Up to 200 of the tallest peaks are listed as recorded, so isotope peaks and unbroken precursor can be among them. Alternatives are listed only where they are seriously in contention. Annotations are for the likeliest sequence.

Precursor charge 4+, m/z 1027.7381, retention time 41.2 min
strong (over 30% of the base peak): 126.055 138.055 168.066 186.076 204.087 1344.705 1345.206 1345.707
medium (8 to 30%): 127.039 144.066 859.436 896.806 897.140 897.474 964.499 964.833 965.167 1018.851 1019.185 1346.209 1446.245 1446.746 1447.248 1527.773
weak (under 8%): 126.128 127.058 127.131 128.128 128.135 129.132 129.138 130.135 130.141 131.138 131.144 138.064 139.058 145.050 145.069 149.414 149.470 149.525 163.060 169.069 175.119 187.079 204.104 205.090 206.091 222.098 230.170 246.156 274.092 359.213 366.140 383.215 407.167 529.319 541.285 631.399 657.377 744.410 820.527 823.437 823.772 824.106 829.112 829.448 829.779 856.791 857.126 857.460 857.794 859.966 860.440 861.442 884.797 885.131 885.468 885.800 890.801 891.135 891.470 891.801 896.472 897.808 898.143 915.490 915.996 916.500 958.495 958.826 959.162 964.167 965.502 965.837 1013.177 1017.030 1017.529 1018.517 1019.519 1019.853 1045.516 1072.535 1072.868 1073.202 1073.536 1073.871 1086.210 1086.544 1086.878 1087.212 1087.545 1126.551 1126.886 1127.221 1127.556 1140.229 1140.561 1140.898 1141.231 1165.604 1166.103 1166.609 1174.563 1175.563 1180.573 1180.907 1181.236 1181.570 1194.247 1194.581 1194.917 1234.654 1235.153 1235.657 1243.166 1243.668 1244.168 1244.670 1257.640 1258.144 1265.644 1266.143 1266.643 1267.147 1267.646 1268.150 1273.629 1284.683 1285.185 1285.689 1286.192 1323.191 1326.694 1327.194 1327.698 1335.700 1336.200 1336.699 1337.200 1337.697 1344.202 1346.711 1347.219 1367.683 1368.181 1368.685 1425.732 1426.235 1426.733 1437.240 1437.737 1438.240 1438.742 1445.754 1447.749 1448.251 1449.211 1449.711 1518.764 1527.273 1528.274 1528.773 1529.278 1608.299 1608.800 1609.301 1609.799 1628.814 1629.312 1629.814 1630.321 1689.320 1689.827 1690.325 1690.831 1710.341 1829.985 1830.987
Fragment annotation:
y1 +R: 175.119
y5: 541.285
b1 +(tmt)-E: 359.213
b3 +GL: 529.319
b4 +Q: 657.377
b6 +SD: 859.436
b8 +WE: 1174.563
b9 +V: 1273.629
b12 +SK(tmt)I: 1830.987
ox HexNAc fragment: 138.055
ox HexNAc fragment: 144.066
ox HexNAc-2H2O: 168.066
ox HexNAc-H2O: 186.076
ox HexNAc: 204.087
ox HexHexNAc: 366.140
Y0³⁺: 829.112
Y1³⁺: 896.806
Y3³⁺: 1018.517
Y4³⁺: 1072.535
Y5³⁺: 1126.551
Y0²⁺: 1243.166
Y1²⁺: 1344.705
Y2²⁺: 1446.245
Y3²⁺: 1527.273
Y4²⁺: 1608.299
cleaved tag: 230.170
reporter: 126.128
reporter: 127.131
reporter: 128.128
reporter: 128.135
reporter: 129.132
reporter: 129.138
reporter: 130.135
reporter: 130.141
reporter: 131.138
reporter: 131.144
ox HexNAc fragment M+1: 139.058
ox HexNAc fragment M+1: 145.069
ox HexNAc-2H2O M+1: 169.069
ox HexNAc-H2O M+1: 187.079
ox HexNAc M+1: 205.090
ox HexNAc M+2: 206.091
Y0³⁺ M+1: 829.448
Y0³⁺ M+2: 829.779
b6 M+1: 860.440
b6 M+2: 861.442
Y1³⁺ M+1: 897.140
Y1³⁺ M+2: 897.474
Y1³⁺ M+3: 897.808
Y3³⁺ M+1: 1018.851
Y3³⁺ M+2: 1019.185
Y3³⁺ M+3: 1019.519
Y4³⁺ M+1: 1072.868
Y4³⁺ M+2: 1073.202
Y4³⁺ M+3: 1073.536
Y5³⁺ M+1: 1126.886
Y5³⁺ M+2: 1127.221
Y5³⁺ M+3: 1127.556
b8 M+1: 1175.563
Y0²⁺ M+1: 1243.668
Y0²⁺ M+2: 1244.168
Y0²⁺ M+3: 1244.670
Y1²⁺ M+1: 1345.206
Y1²⁺ M+2: 1345.707
Y1²⁺ M+3: 1346.209
Y2²⁺ M+1: 1446.746
Y2²⁺ M+2: 1447.248
Y2²⁺ M+3: 1447.749
Y3²⁺ M+1: 1527.773
Y3²⁺ M+2: 1528.274
Y3²⁺ M+3: 1528.773
Y4²⁺ M+1: 1608.800
Y4²⁺ M+2: 1609.301
Y4²⁺ M+3: 1609.799
Best match: (tmt)-EGLQSDWEVSK(tmt)INGTHAR, glycosylated (about 1623 Da of glycan, composition uncertain)
Certainty: probable
Lower-ranked matches: -
Precursor neutral mass: 4106.923 Da

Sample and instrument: The sample originates from Mus musculus. This study builds a tissue-resolved N-glycoproteome and proteome atlas of adult male and female C57BL/6N mice across 19 tissues to find sex-linked glycosylation differences. For each tissue, digests from five male and five female mice plus a pooled reference were TMT11plex-labelled, then analysed as HILIC-enriched glycopeptide and unenriched peptide fractions. The sample: strain: C57BL/6N; material: small intestine; extract: glycopeptide enriched (ZIC-HILIC); sex: 5 male and 5 female mice plus pooled reference in one TMT set. Protease for the digest: trypsin. Note that the data were acquired on Orbitrap Exploris 240 with HCD fragmentation.